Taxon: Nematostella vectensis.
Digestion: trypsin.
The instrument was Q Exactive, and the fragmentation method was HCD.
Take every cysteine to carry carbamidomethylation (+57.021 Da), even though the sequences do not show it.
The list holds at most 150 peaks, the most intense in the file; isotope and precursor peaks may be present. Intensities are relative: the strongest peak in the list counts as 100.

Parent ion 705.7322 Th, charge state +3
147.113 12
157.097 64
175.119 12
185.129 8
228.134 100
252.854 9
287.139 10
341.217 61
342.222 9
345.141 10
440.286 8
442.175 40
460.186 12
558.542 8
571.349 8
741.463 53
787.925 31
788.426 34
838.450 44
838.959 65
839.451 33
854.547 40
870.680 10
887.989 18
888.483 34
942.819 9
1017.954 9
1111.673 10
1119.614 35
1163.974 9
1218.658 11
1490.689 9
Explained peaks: 147.113 is y(1); 571.349 is y(5); 1119.614 is y(10); 787.925 is y(15)++; 838.450 is y(16)++; 887.989 is y(17)++; 157.097 is b(1); 228.134 is b(2); 341.217 is b(3); 440.286 is b(4); 185.129 is int AL; 345.141 is int TGGE; 342.222 is b(3) isotope; 788.426 is y(15)++ isotope; 838.959 is y(16)++ isotope; 888.483 is y(17)++ isotope
Putative peptide: [+43.0058]-LALVTGGEIVSTFGRPDLVK (prob. 40%) / other (prob. 60%)
Neutral mass: 2114.175 Da